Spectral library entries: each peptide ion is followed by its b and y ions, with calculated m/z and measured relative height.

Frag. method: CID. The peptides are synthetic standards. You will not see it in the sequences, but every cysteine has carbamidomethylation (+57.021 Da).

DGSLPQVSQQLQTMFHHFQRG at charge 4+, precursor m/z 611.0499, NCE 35
173.056 (3) b(2)+
215.447 (4) y(5)+++
232.140 (10) y(2)+
254.137 (1) y(4)++
260.088 (64) b(3)+
261.133 (10) y(6)+++
310.156 (16) y(7)+++
360.199 (2) y(3)+
373.172 (48) b(4)+
387.519 (3) y(9)+++
391.196 (4) y(6)++
430.205 (4) y(10)+++
464.730 (7) y(7)++
467.900 (9) y(11)+++
470.225 (4) b(5)+
507.267 (6) y(4)+
510.586 (11) y(12)+++
530.251 (11) y(8)++
553.272 (11) y(13)+++
580.775 (34) y(9)++
582.283 (100) y(14)+++
598.283 (31) b(6)+
615.306 (4) y(15)+++
644.804 (31) y(10)++
645.644 (28) b(17)+++
657.992 (39) y(16)+++
694.667 (3) b(18)+++
697.352 (12) b(7)+
701.346 (36) y(11)++
737.353 (7) b(19)+++
765.375 (32) y(12)++
776.055 (9) y(20)+++
781.385 (10) y(6)+
784.384 (5) b(8)+
789.387 (6) b(20)+++
829.404 (19) y(13)++
872.920 (21) y(14)++
899.433 (1) b(16)++
912.442 (1) b(9)+
922.455 (18) y(15)++
928.454 (2) y(7)+
967.963 (1) b(17)++
986.484 (1) y(16)++
1035.010 (4) y(17)++
1040.501 (3) b(10)+
1041.497 (1) b(18)++
1059.494 (1) y(8)+
1091.552 (1) y(18)++
1105.526 (1) b(19)++
1153.585 (1) b(11)+
1163.579 (1) y(20)++
1281.643 (1) b(12)+
1288.600 (1) y(10)+

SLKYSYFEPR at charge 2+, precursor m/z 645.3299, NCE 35
201.123 (1) b(2)+
272.172 (38) y(2)+
290.160 (1) b(5)++
329.218 (5) b(3)+
356.177 (1) y(5)++
371.692 (1) b(6)++
399.693 (1) y(6)++
401.214 (5) y(3)+
445.226 (1) b(7)++
481.224 (1) y(7)++
492.282 (32) b(4)+
545.272 (90) y(8)++
548.283 (15) y(4)+
558.274 (1) b(9)++
579.314 (8) b(5)+
601.814 (5) y(9)++
711.346 (20) y(5)+
742.377 (7) b(6)+
798.378 (81) y(6)+
889.445 (4) b(7)+
961.441 (100) y(7)+
1018.488 (23) b(8)+
1089.536 (11) y(8)+
1115.541 (1) b(9)+
1202.620 (1) y(9)+

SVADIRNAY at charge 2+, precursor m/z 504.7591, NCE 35
182.081 (59) y(1)+
187.108 (30) b(2)+
253.118 (4) y(2)+
258.145 (7) b(3)+
262.135 (1) y(4)++
321.682 (1) b(6)++
367.161 (5) y(3)+
373.172 (9) b(4)+
376.190 (1) y(6)++
378.704 (2) b(7)++
411.709 (22) y(7)++
414.222 (80) b(8)++
461.243 (1) y(8)++
486.256 (11) b(5)+
523.262 (18) y(4)+
636.346 (18) y(5)+
642.357 (7) b(6)+
751.373 (25) y(6)+
756.400 (6) b(7)+
822.410 (100) y(7)+
827.437 (44) b(8)+

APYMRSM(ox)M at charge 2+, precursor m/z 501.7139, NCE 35
150.058 (1) y(1)+
169.097 (5) b(2)+
297.094 (1) y(2)+
310.155 (1) b(5)++
332.160 (4) b(3)+
336.137 (1) y(5)++
384.126 (3) y(3)+
417.669 (19) y(6)++
427.188 (16) b(7)++
463.201 (2) b(4)+
466.195 (100) y(7)++
540.227 (11) y(4)+
619.302 (5) b(5)+
671.267 (19) y(5)+
706.334 (2) b(6)+
834.331 (32) y(6)+
853.370 (4) b(7)+
931.383 (2) y(7)+

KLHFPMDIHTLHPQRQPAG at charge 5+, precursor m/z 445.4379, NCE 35
127.087 (1) b(3)+++
147.076 (1) y(2)+
176.109 (1) b(4)+++
190.126 (1) b(3)++
208.460 (1) b(5)+++
242.186 (2) b(2)+
244.129 (3) y(3)+
252.140 (1) b(6)+++
263.660 (3) b(4)++
264.648 (1) y(5)++
290.483 (2) b(7)+++
297.491 (1) y(8)+++
312.187 (1) b(5)++
328.177 (1) b(8)+++
335.186 (1) y(9)+++
372.188 (4) y(4)+
377.204 (100) y(7)++
377.707 (100) b(6)++
379.245 (11) b(3)+
407.546 (22) b(10)+++
414.555 (17) y(11)+++
435.221 (56) b(7)++
445.241 (1) b(11)+++
452.249 (26) y(12)+++
502.275 (3) y(9)++
523.278 (3) b(13)+++
526.314 (4) b(4)+
528.289 (6) y(5)+
534.272 (2) y(14)+++
552.799 (20) y(10)++
566.623 (54) y(15)+++
610.816 (4) b(10)++
615.646 (4) y(16)+++
621.329 (6) y(11)++
623.366 (2) b(5)+
656.347 (2) y(6)+
660.684 (1) b(16)+++
661.332 (1) y(17)+++
667.358 (5) b(11)++
716.714 (1) b(18)+++
735.384 (3) y(13)++
735.887 (3) b(12)++
753.400 (4) y(7)+
754.407 (2) b(6)+
784.414 (1) b(13)++
800.904 (1) y(14)++
848.443 (1) b(14)++
849.431 (1) y(15)++
869.434 (1) b(7)+
890.459 (1) y(8)+
922.965 (1) y(16)++
982.518 (1) b(8)+
990.523 (1) b(16)++
1003.543 (1) y(9)+

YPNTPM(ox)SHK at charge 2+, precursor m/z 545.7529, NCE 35
259.623 (3) y(4)++
261.123 (11) b(2)+
371.204 (10) y(3)+
375.166 (4) b(3)+
415.695 (28) y(7)++
464.221 (100) y(8)++
472.700 (27) b(8)++
476.214 (21) b(4)+
518.239 (76) y(4)+
615.292 (47) y(5)+
716.340 (23) y(6)+
720.302 (5) b(6)+
830.383 (30) y(7)+
927.435 (8) y(8)+
944.393 (25) b(8)+

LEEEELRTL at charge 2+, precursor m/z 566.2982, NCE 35
233.150 (23) y(2)+
243.134 (36) b(2)+
316.192 (1) y(5)++
372.177 (10) b(3)+
389.251 (46) y(3)+
445.235 (4) y(7)++
450.227 (10) b(7)++
500.751 (47) b(8)++
501.219 (47) b(4)+
502.335 (32) y(4)+
509.756 (4) y(8)++
630.262 (14) b(5)+
631.377 (26) y(5)+
743.346 (18) b(6)+
760.420 (29) y(6)+
889.463 (100) y(7)+
899.447 (55) b(7)+
1000.495 (8) b(8)+
1018.505 (5) y(8)+

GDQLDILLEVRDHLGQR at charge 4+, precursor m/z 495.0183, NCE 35
173.056 (6) b(2)+
175.119 (1) y(1)+
237.145 (1) y(4)++
242.461 (1) y(6)+++
294.495 (1) y(7)+++
301.114 (8) b(3)+
303.178 (1) y(2)+
305.675 (1) y(5)++
327.518 (2) y(8)+++
360.199 (2) y(3)+
363.188 (1) y(6)++
370.532 (5) y(9)+++
408.227 (9) y(10)+++
414.198 (5) b(4)+
441.239 (1) y(7)++
445.921 (21) y(11)+++
473.283 (2) y(4)+
483.616 (24) y(12)+++
490.773 (1) y(8)++
502.263 (1) b(13)+++
521.958 (100) y(13)+++
529.225 (1) b(5)+
539.958 (1) b(14)+++
555.294 (6) y(9)++
559.653 (94) y(14)+++
602.339 (73) y(15)+++
610.342 (1) y(5)+
611.836 (5) y(10)++
640.681 (1) y(16)+++
642.309 (1) b(6)+
668.378 (5) y(11)++
724.920 (1) y(12)++
725.369 (1) y(6)+
752.891 (1) b(13)++
755.393 (1) b(7)+
782.434 (2) y(13)++
809.433 (1) b(14)++
868.477 (1) b(8)+
960.518 (1) y(16)++
980.538 (1) y(8)+
997.520 (1) b(9)+

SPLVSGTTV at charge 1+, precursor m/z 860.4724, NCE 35
298.176 (25) b(3)+
320.182 (1) y(3)+
377.203 (1) y(4)+
397.245 (58) b(4)+
464.235 (32) y(5)+
484.277 (42) b(5)+
541.298 (29) b(6)+
563.304 (42) y(6)+
642.346 (91) b(7)+
676.388 (12) y(7)+
743.393 (100) b(8)+
773.440 (4) y(8)+

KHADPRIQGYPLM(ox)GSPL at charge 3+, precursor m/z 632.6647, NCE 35
229.155 (14) y(2)+
266.161 (1) b(2)+
275.143 (1) b(5)++
316.187 (1) y(3)+
337.198 (1) b(3)+
353.193 (1) b(6)++
373.208 (1) y(4)+
409.735 (1) b(7)++
452.225 (5) b(4)+
502.275 (3) b(9)++
520.244 (1) y(5)+
549.278 (1) b(5)+
583.807 (10) b(10)++
688.875 (3) b(12)++
705.379 (1) b(6)+
722.884 (4) y(13)++
730.380 (2) y(7)+
762.393 (5) b(13)++
780.398 (1) y(14)++
790.904 (3) b(14)++
815.917 (1) y(15)++
818.463 (1) b(7)+
834.420 (100) b(15)++
882.946 (1) b(16)++
884.446 (1) y(16)++
893.444 (1) y(8)+
946.522 (1) b(8)+
950.465 (1) y(9)+
1003.543 (1) b(9)+
1078.524 (1) y(10)+
1166.607 (1) b(10)+
1444.762 (1) y(13)+